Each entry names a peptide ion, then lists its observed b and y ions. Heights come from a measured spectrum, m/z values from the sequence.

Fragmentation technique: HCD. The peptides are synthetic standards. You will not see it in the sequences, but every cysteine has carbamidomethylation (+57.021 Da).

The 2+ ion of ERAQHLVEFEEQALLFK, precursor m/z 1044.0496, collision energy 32
147.113 : 12 y1
286.151 : 3 b2
294.181 : 33 y2
407.265 : 17 y3
482.254 : 7 b8++
485.247 : 5 b4
520.349 : 9 y4
555.788 : 5 b9++
591.386 : 5 y5
620.309 : 14 b10++
622.306 : 6 b5
684.831 : 26 b11++
719.445 : 2 y6
735.390 : 14 b6
748.860 : 59 b12++
784.379 : 100 b13++
834.458 : 19 b7
840.921 : 26 b14++
848.488 : 2 y7
897.463 : 9 b15++
963.501 : 13 b8
970.997 : 3 b16++
979.528 : 3 y16++
1110.569 : 8 b9
1124.599 : 4 y9
1239.612 : 8 b10
1253.641 : 2 y10
1352.710 : 3 y11
1368.654 : 10 b11
1496.713 : 3 b12
1567.750 : 8 b13
1602.853 : 1 y13
1680.834 : 9 b14
1793.918 : 6 b15

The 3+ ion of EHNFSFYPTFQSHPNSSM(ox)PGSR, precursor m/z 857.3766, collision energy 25
267.109 : 23 b2
381.152 : 13 b3
416.225 : 3 y4
528.220 : 8 b4
615.252 : 5 b5
762.321 : 3 b6
811.855 : 3 b13++
823.373 : 44 y15++
851.368 : 100 y8
904.905 : 33 y16++
925.384 : 8 b7
948.420 : 18 y9
978.439 : 21 y17++
1021.955 : 41 y18++
1095.489 : 23 y19++
1152.511 : 49 y20++

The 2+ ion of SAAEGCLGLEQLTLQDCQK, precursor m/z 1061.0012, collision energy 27
147.113 : 9 y1
159.076 : 7 b2
230.114 : 16 b3
275.171 : 5 y2
359.156 : 12 b4
416.178 : 10 b5
435.202 : 28 y3
550.229 : 50 y4
576.208 : 12 b6
678.288 : 49 y5
689.292 : 16 b7
746.314 : 15 b8
773.401 : 5 y13++
791.372 : 50 y6
853.416 : 6 y14++
859.398 : 14 b9
881.927 : 10 y15++
892.419 : 71 y7
946.448 : 5 y16++
981.967 : 8 y17++
988.440 : 19 b10
1005.503 : 44 y8
1116.499 : 25 b11
1133.562 : 40 y9
1229.583 : 10 b12
1262.604 : 72 y10
1330.631 : 7 b13
1375.689 : 24 y11
1432.710 : 100 y12
1545.794 : 32 y13
1762.846 : 15 y15

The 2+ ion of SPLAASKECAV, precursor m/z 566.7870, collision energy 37
118.086 : 12 y1
185.092 : 100 b2
189.123 : 9 y2
298.176 : 60 b3
349.154 : 12 y3
369.213 : 27 b4
440.250 : 9 b5
478.197 : 3 y4
523.271 : 4 y10++
606.292 : 18 y5
693.324 : 32 y6
764.361 : 36 y7
784.420 : 3 b8
835.398 : 48 y8
948.482 : 20 y9

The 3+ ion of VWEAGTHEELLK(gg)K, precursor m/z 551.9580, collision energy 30
147.113 : 7 y1
286.155 : 28 b2
389.251 : 10 y2
415.198 : 4 b3
502.335 : 4 y3
505.785 : 8 y7++
556.309 : 3 y8++
584.820 : 14 y9++
615.419 : 5 y4
620.338 : 44 y10++
684.859 : 100 y11++
744.461 : 5 y5
777.899 : 50 y12++
873.504 : 7 y6
1010.563 : 4 y7
1168.632 : 1 y9
1239.669 : 2 y10

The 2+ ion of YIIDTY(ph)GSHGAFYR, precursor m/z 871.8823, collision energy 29
175.119 : 17 y1
277.155 : 89 b2
338.182 : 5 y2
390.239 : 3 b3
485.251 : 19 y3
505.266 : 5 b4
613.309 : 39 y5
619.753 : 34 y10++
677.267 : 58 y11++
733.809 : 100 y12++
750.368 : 22 y6
790.351 : 11 y13++
837.400 : 5 y7
894.422 : 38 y8
1137.451 : 27 y9
1238.499 : 32 y10
1258.514 : 5 b11
1353.526 : 64 y11
1466.610 : 31 y12

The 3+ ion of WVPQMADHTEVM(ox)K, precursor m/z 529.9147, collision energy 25
286.155 : 11 b2
539.239 : 2 y9++
603.268 : 2 y10++
651.794 : 100 y11++
701.329 : 3 y12++
760.366 : 1 y6
946.430 : 2 y8
1077.470 : 4 y9